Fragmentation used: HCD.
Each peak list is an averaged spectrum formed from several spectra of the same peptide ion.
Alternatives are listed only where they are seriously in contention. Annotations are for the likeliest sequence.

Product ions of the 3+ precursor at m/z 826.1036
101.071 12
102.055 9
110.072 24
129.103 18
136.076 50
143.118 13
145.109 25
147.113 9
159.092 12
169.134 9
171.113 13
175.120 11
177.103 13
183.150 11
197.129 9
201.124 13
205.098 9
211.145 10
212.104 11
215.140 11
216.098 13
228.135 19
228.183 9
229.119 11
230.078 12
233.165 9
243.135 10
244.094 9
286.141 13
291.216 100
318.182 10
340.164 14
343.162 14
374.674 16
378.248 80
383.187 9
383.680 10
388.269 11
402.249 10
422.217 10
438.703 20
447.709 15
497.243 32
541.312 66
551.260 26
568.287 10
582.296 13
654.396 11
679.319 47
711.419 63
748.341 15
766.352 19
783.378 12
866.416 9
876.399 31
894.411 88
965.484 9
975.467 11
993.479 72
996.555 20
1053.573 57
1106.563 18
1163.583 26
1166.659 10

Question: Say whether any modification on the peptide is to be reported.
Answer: Yes, it has an iTRAQ 4-plex tag on the N-terminus and an iTRAQ 4-plex tag on K20.

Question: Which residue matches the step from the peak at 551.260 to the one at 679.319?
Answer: The residue matching the gap of 128.059 is glutamine (Q), residue mass 128.059.

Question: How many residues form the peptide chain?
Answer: Number of residues: 20.

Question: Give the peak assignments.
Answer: 101.071: imm Q, 102.055: imm E, 136.076: imm Y, 143.118: int IG-CO, 145.109: whole tag, 171.113: int IG, 177.103: int GF-CO, 201.124: int ID-CO, 205.098: int GF, 216.098: int QS, 228.135: int QV, 229.119: int ID, 244.094: int NE, 286.141: int GID, 291.216: y1, 318.182: int IGF, 343.162: int GGID, 378.248: y2, 422.217: b2, 541.312: y3, 551.260: b3, 654.396: y4, 679.319: b4, 711.419: y5, 748.341: b5-H2O, 766.352: b5, 866.416: a6, 876.399: b6-H2O, 894.411: b6, 965.484: a7, 975.467: b7-H2O, 993.479: b7, 996.555: y8, 1053.573: y9, 1106.563: b8, 1163.583: b9, 1166.659: y10

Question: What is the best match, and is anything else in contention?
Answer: {"(itraq4)-YNEQSQVIGFLGGIDGLYSK(itraq4)": "99%"}

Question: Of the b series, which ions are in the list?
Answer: b2, b3, b4, b5, b6, b7, b8 and b9.

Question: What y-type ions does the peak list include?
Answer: y1, y2, y3, y4, y5, y8, y9 and y10.

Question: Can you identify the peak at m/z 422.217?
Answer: That's b2 at m/z 422.217, in other words the first 2 residues (YN), charge 1+.